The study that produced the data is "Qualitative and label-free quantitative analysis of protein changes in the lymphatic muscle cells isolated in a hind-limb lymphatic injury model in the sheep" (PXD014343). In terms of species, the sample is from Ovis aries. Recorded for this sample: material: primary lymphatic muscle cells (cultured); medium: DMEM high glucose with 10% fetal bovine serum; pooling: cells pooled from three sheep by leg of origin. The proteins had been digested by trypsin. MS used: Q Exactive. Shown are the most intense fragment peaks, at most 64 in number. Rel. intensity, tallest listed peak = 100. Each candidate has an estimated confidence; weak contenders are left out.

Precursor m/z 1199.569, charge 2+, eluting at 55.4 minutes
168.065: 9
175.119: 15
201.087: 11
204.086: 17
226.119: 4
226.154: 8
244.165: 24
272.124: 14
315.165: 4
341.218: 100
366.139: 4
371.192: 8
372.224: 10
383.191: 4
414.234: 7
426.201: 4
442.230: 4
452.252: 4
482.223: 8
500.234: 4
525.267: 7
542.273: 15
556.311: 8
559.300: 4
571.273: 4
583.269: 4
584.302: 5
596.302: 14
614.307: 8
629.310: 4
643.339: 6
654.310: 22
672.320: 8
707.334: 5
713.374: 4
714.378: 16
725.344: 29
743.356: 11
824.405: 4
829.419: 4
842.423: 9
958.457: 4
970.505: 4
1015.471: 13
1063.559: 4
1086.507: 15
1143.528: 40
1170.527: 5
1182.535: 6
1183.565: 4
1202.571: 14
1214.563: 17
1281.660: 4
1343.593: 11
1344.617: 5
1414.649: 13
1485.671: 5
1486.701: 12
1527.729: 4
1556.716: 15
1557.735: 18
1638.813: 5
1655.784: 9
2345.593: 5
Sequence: EVAEAATAVAAAEAGAGEDASSQPPK
Match confidence: near certain, 98%
Chemical formula: C99H160N28O41 | Share of listed intensity explained: 62% | Bond coverage: 16 of 25
Matched peaks: [(244.165, "y2"), (341.218, "y3"), (556.311, "y5"), (643.339, "y6"), (714.378, "y7"), (1015.471, "y10"), (1086.507, "y11"), (1143.528, "y12"), (1214.563, "y13"), (1414.649, "y15"), (1485.671, "y16"), (1556.716, "y17"), (1655.784, "y18"), (500.234, "b5"), (571.273, "b6"), (672.320, "b7"), (743.356, "b8"), (842.423, "b9"), (226.154, "y2-18"), (452.252, "y4-17"), (482.223, "b5-18"), (654.310, "b7-18"), (725.344, "b8-18"), (201.087, "AE internal"), (226.119, "QP internal"), (272.124, "AEA internal"), (315.165, "AATA internal"), (371.192, "VAEA internal")]